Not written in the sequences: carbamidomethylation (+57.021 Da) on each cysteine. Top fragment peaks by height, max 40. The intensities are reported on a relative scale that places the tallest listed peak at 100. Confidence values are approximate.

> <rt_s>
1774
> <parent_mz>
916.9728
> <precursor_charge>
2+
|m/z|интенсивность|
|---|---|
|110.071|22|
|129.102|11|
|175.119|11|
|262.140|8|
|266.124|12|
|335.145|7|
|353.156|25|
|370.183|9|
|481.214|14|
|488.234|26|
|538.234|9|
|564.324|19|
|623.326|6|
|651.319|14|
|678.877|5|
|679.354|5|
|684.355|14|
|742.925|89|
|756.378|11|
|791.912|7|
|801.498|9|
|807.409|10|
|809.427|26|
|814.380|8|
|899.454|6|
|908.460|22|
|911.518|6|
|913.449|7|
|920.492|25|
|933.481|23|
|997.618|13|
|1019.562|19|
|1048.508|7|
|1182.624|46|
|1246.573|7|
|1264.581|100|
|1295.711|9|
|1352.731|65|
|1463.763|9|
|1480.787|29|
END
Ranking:
  TNHQGIYVLQDNKFR, almost certain, 99%
Chemical formula: C81H125N25O24
Monoisotopic mass: 1831.9329 Da
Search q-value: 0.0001
From protein: Trafficking protein particle complex subunit 6B (TRAPPC6B, Q86SZ2)
Observed mass: 1831.931 Da
Peaks accounted for:
  1352.731 y11
  1182.624 y9
  1480.787 y12
  809.427 y13++
  920.492 y7
  353.156 b3
  908.460 prec-NH3++
  110.071 imm(H)
  564.324 y4
  1019.562 y8
  481.214 b4
  651.319 b6
  266.124 int HQ
  756.378 b13++
  175.119 y1
  807.409 y6
  538.234 b5
  1295.711 y10
  1463.763 y12-NH3
  814.380 b7
  913.449 b8
  335.145 b3-H2O
  623.326 a6
  679.354 y5

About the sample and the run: Derived from Homo sapiens. Sample conditions: material: right atrium biopsy; clinical group: mitral valve regurgitation; fraction: 10. Protein digestion was performed with trypsin. The spectra come from Q Exactive, and fragmentation was by HCD.